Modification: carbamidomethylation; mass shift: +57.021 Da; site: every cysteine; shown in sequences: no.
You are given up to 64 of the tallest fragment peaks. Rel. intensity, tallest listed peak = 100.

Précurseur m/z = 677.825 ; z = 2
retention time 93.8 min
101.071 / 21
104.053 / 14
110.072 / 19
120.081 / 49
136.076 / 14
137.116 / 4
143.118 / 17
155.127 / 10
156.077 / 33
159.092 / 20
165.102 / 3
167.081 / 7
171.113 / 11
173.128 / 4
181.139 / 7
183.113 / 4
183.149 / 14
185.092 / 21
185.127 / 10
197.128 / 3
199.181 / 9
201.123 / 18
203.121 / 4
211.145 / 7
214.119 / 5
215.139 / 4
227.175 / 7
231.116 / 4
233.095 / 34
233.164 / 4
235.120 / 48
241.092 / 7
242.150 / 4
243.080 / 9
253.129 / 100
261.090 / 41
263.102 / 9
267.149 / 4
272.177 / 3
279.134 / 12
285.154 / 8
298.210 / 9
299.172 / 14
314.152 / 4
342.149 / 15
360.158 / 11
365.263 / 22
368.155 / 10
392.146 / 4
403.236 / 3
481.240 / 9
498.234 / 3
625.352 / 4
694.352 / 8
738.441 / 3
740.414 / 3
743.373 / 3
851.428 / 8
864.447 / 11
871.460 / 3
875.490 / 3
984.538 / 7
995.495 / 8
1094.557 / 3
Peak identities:
y2+	253.129
y2-H2O+	235.120
b2+	261.090
a2+	233.095
y1+	156.077
H immonium	110.072
int GL-CO	143.118
b3-H2O+	342.149
M immonium	104.053
int GL	171.113
b3+	360.158
y3+	368.155
b2-H2O+	243.080
y4+	481.240
y9+	995.495
y6+	694.352
int GLN	285.154
int NV	214.119
int MV	231.116
int MV-CO	203.121
y10+	1094.557
Candidates:
* EMVMGLNVLDPH - highly likely, 90%
Modified residues: none; Molecular formula: C58H95N15O18S2; Theoretical neutral mass: 1353.6421 Da; Cleavages seen: 7 of 11; Protein: Lysine-specific demethylase 3B (KDM3B, Q7LBC6); Location: 1368-1379; Organism: Homo sapiens; Precursor neutral mass: 1353.635 Da

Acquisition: The sample was sourced from Homo sapiens. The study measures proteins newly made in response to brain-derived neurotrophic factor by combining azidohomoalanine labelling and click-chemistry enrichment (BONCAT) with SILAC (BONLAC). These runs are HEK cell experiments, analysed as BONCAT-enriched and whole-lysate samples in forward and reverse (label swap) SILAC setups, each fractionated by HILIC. Conditions of this sample: material: cultured cells; fraction: HILIC fraction 6. Ion dissociation was performed by HCD.